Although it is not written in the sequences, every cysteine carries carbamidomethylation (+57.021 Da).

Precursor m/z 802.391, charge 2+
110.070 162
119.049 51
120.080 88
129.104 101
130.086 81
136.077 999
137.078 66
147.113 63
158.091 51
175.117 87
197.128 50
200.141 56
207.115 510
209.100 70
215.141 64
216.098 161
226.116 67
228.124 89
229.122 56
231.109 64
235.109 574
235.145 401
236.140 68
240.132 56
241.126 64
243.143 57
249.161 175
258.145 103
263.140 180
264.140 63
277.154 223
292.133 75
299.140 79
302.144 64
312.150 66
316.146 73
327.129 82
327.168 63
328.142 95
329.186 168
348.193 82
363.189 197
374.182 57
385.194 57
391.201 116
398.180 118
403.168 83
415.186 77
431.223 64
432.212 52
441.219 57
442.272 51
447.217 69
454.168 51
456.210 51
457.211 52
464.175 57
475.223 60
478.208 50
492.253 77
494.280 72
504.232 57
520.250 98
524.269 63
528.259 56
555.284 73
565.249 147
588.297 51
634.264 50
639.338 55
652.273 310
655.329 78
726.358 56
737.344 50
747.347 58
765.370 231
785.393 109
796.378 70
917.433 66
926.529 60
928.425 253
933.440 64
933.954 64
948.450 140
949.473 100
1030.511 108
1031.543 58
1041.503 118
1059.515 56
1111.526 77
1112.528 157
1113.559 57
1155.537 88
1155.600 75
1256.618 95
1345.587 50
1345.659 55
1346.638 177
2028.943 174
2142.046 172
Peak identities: 147.113: y1; 363.189: y3; 478.208: y4; 565.249: y5; 652.273: y6; 765.370: y7; 928.425: y8; 1041.503: y9; 1155.537: y10; 1256.618: y11; 235.109: b2; 348.193: b3; 130.086: y1-NH3; 258.145: y2-H2O; 634.264: y6-H2O; 747.347: y7-H2O; 374.182: y7-H2O 2+; 456.210: y8-NH3 2+; 431.223: b4-H2O; 207.115: a2; 391.201: int(NLY); 136.077: Y immonium
Putative peptide: AYLTNLYLSSDSEK - very strong, 99%
Modifications: none
Elemental formula: C71H110N16O26
Monoisotopic mass: 1602.7777 Da
Cleavages seen: 11 of 13
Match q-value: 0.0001
From protein: 5'-nucleotidase, cytosolic IB (NT5C1B, U3KMI7)
Species: Oryctolagus cuniculus
Residues whose order the peaks leave open: A1-Y2, S12-E13

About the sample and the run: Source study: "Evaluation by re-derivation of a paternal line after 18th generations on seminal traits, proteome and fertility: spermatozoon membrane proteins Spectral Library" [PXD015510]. This sample is of Oryctolagus cuniculus cuniculus origin. Sample details: strain: paternal line R; material: spermatozoa. The protease used was trypsin. For these measurements the instrument was TripleTOF 5600.